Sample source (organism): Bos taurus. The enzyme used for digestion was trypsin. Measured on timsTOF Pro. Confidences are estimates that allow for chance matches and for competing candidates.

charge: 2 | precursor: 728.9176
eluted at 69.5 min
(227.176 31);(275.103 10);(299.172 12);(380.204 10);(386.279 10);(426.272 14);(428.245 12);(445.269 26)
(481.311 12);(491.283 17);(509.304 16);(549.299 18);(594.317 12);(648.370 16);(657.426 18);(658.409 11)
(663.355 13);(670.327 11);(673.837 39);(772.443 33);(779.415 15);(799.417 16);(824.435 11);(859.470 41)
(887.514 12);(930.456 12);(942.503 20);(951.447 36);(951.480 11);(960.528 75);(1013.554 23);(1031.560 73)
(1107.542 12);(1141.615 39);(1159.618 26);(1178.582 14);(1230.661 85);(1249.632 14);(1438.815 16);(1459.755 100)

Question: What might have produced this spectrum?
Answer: {"ILAQATSDLVNAIK": "near certain"}

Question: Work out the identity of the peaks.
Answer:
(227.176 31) [b2];(275.103 10) [?];(299.172 12) [?];(380.204 10) [?];(386.279 10) [?];(426.272 14) [b4];(428.245 12) [y4-NH3];(445.269 26) [y4]
(481.311 12) [?];(491.283 17) [?];(509.304 16) [?];(549.299 18) [?];(594.317 12) [?];(648.370 16) [?];(657.426 18) [y6];(658.409 11) [?]
(663.355 13) [?];(670.327 11) [?];(673.837 39) [?];(772.443 33) [y7];(779.415 15) [?];(799.417 16) [?];(824.435 11) [?];(859.470 41) [y8]
(887.514 12) [?];(930.456 12) [?];(942.503 20) [y9-H2O];(951.447 36) [?];(951.480 11) [?];(960.528 75) [y9];(1013.554 23) [y10-H2O];(1031.560 73) [y10]
(1107.542 12) [?];(1141.615 39) [y11-H2O];(1159.618 26) [y11];(1178.582 14) [?];(1230.661 85) [y12];(1249.632 14) [?];(1438.815 16) [?];(1459.755 100) [?]